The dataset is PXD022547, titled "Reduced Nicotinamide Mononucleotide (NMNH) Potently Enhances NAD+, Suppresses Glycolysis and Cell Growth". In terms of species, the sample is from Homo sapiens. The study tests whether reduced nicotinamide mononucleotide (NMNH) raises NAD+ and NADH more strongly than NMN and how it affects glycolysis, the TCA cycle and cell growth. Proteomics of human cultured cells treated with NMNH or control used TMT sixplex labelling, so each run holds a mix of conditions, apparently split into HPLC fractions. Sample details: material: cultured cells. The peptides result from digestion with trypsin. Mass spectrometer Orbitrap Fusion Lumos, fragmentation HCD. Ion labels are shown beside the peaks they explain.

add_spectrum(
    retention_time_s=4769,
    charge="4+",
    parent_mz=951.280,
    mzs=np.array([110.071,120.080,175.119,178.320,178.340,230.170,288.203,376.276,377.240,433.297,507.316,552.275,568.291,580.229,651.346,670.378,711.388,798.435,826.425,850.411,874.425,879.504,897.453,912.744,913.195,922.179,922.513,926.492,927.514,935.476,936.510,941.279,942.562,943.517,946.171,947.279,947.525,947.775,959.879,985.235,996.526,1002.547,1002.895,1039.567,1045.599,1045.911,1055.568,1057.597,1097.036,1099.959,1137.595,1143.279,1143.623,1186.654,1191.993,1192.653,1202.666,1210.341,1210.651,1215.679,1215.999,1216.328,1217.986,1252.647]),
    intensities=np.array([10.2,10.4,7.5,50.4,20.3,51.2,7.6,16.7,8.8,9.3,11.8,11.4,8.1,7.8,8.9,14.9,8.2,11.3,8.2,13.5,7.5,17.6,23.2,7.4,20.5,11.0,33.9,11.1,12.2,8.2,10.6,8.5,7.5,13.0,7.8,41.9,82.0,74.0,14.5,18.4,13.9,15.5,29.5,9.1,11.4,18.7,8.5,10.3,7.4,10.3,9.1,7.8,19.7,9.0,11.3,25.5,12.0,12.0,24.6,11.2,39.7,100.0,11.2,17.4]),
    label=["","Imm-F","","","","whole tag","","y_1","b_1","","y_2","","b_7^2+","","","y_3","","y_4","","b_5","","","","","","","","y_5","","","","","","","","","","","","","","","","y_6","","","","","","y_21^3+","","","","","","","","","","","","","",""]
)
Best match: (tmt)-FQESEERPK(tmt)LFEELGK(tmt)QIQQYMK(tmt) 0.90
PTMs: a TMT 6/10/11-plex tag on the N-terminus, a TMT 6/10/11-plex tag on K9, a TMT 6/10/11-plex tag on K16 and a TMT 6/10/11-plex tag on K23 | Theoretical neutral mass: 3801.0947 Da | Intensity explained: 15% | Bonds covered: 10 of 22 | Source protein: Heat shock 70 kDa protein 4 (HSPA4, P34932) | Precursor neutral mass: 3801.091 Da